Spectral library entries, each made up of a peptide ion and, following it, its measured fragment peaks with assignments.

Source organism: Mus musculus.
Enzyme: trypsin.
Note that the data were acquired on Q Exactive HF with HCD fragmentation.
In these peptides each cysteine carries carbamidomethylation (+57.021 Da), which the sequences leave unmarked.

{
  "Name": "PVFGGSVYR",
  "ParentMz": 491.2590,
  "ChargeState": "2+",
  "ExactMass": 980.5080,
  "mz_values": [169.133,120.081,785.390,136.075,175.119,129.102,690.341,143.117,638.322,173.128,197.128,147.112,159.091,171.112,130.086,244.163,884.460,233.164,283.143,456.229,251.149,361.199,260.196,345.674,434.240,201.123,876.439,130.065,235.118,231.113,187.144,380.157,319.171,158.092,183.149,195.087,199.180,157.133,200.139,246.127,584.320,255.144,170.060,321.156,593.294,261.159,297.150,183.113,203.120,713.428,155.118,166.061,157.096,379.208,159.112,204.135,307.142,610.364,352.109,601.401,127.087,458.235,284.197,223.107],
  "intensity_values": [1000,958,861,755,601,555,516,438,309,298,293,274,241,222,216,208,179,178,162,162,146,145,136,131,129,123,118,114,113,111,109,99,98,98,97,94,93,91,89,88,88,87,86,84,83,82,80,79,77,77,74,72,71,71,70,69,67,47,46,46,46,46,45,44],
  "assignment": ["a2+","immonium F","y7+","immonium Y","y1+","","","","y6+","","b2+","","","","","","y8+","","","","","","","","","","","","","","","","","y1-NH3+","","","","","","","","","","y2-NH3+","","","","","","","","","","","","","","","","","","b5+","",""]
}
Probability correct: 99%

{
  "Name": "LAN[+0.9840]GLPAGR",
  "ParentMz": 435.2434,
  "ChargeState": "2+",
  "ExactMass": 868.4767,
  "mz_values": [400.229,685.360,175.118,570.334,201.123,157.133,129.102,756.397,559.282,608.279,157.097,120.081,530.249,136.075,147.113,213.159,643.332,145.097,130.086,159.091,383.202,185.128,257.138,185.165,285.134,585.296,399.208,380.193,521.249,205.100,639.384,173.128,229.116,128.107,130.065,212.100,802.359,329.179,586.311,132.080,158.092,488.246,141.102,260.139,234.145,170.059,397.252,244.092,169.097,225.098,373.172,311.171,293.152,658.350,129.066,171.112,442.262,251.149,391.192,513.310,262.146,450.189,235.108,350.133],
  "intensity_values": [1000,797,795,750,568,523,504,432,420,400,378,325,322,308,294,284,280,274,271,264,260,245,240,234,220,212,196,191,190,184,168,168,155,150,144,142,141,132,127,127,126,121,119,116,109,104,99,98,97,96,93,91,90,87,86,84,83,82,79,79,78,77,76,76],
  "assignment": ["y4+","y7+","y1+","y6+","","a2+","","y8+","","","","","","","","","","","","","y4-NH3+","b2+","","","","","","","","","","","","","","","","","","","y1-NH3+","","","","","","","int. AN[+0.9840]G","","","","","","","","","","","","y5+","","","",""]
}
Probability correct: 99%

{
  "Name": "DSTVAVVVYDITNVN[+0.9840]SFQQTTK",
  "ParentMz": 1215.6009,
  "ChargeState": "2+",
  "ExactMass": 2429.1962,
  "mz_values": [954.448,474.218,839.422,573.286,456.208,555.276,286.104,672.355,1268.605,1659.764,1053.525,654.344,385.165,752.391,1758.850,1496.722,403.181,304.969,1167.559,349.206,438.196,537.266,270.180,1857.905,477.261,268.092,304.114,171.113,1381.687,636.335,771.426,138.055,605.319,753.408,270.145,286.136,359.192,936.433,120.080,588.299,528.266,199.144,248.160,1858.946,644.361,457.222,459.257,171.148,470.298,539.317,143.117,446.224,215.102,367.159,679.330,274.094,288.153,199.110,126.055,182.574,805.408,326.171,162.409,136.076],
  "intensity_values": [1000,654,582,579,462,458,376,372,301,271,251,243,240,209,209,207,202,199,198,193,190,188,185,178,162,158,156,155,155,144,129,127,126,124,116,69,68,59,59,57,55,54,53,52,51,50,50,45,43,43,43,40,40,40,39,39,38,38,37,37,37,37,36,36],
  "assignment": ["y8+","b5+","y7+","b6+","b5-H2O+","b6-H2O+","b3-H2O+","b7+","y11+","y14+","y9+","b7-H2O+","b4-H2O+","y6+","y15+","y13+","b4+","","y10+","y3+","","","int. VAV","y16+","y4+","","b3+","int. VA","y12+","","b8+","","y5+","b8-H2O+","int. STV-H2O","","int. STVA","y8-H2O+","immonium F","y5-NH3+","","int. VV","y2+","","a7+","","y4-H2O+","int. VV-CO","","","int. VA-CO","a5+","int. VN[+0.9840]","","","","int. STV","","","","","","","immonium Y"]
}
Probability correct: 99%

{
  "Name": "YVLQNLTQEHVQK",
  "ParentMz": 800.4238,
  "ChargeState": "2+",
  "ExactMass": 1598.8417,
  "mz_values": [402.233,301.186,159.091,235.143,588.312,387.201,263.138,136.075,869.446,1096.565,147.112,511.299,242.149,384.224,414.269,129.102,597.272,258.143,1207.599,213.159,570.301,1337.711,218.149,275.169,228.133,1224.610,305.180,399.235,569.280,204.133,358.251,185.164,500.285,256.129,130.085,566.303,131.118,257.160,357.247,376.222,982.540,238.118,595.276,374.236,402.294,356.191,283.175,782.405,600.351,235.118,640.335,272.174,496.287,526.235,201.122,933.453,509.279,571.283,1079.524,300.170,601.304,751.366,496.212,371.166],
  "intensity_values": [1000,703,430,422,324,320,305,265,162,153,107,103,101,97,96,91,87,79,75,75,73,68,65,64,63,63,61,60,60,57,57,55,54,54,54,53,53,51,50,49,42,31,31,30,29,28,27,27,27,25,25,24,24,24,24,23,22,21,20,20,20,20,20,20],
  "assignment": ["","","","a2+","","","b2+","immonium Y","y7+","y9+","y1+","y4+","","","","y1-H2O+","","y2-NH3+","y10-NH3+","","","y11+","","y2+","","y10+","","","","","","","","","y1-NH3+","","","y2-H2O+","","b3+","y8+","","","y3+","","int. LQN","","","","","y5+","","","","","","","","","","b5-NH3+","y6-NH3+","int. TQEH",""]
}
Probability correct: 99%

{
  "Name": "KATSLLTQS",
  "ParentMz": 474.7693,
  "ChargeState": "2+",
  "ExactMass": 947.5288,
  "mz_values": [147.076,129.102,260.160,501.301,216.097,197.128,217.081,614.386,215.138,230.113,175.119,199.180,446.287,136.075,185.128,130.050,199.070,187.143,173.128,120.081,257.075,483.289,147.112,171.112,318.128,200.139,310.211,697.423,256.164,284.160,227.175,723.398,301.186,751.346,234.107,596.382,296.197,157.133,415.254,274.102,201.123,130.086,361.201,586.390,197.164,466.263,158.092,686.320,212.102,129.066,715.431,284.195,349.216,155.117,313.223,300.119,317.145,303.176,272.169,456.282,185.165,595.306,195.076,465.277],
  "intensity_values": [1000,823,754,732,651,638,633,474,447,439,434,388,385,372,340,322,316,305,296,286,282,262,244,218,202,193,193,189,188,174,171,162,162,161,159,153,152,149,147,147,146,143,143,141,140,139,128,127,127,112,111,107,107,106,104,102,102,99,98,97,96,96,94,91],
  "assignment": ["","","","b5+","y2-H2O+","","y2-NH3+","b6+","","","","","","","","","","","","","","b5-H2O+","","","y3-NH3+","b2+","","b7-H2O+","","b3-NH3+","","","b3+","","y2+","","","","int. TSLL","","","","","a6+","","","","","","","b7+","","b7-H2O++","","","","y3-H2O+","","","int. LLTQ","","","",""]
}
Probability correct: 99%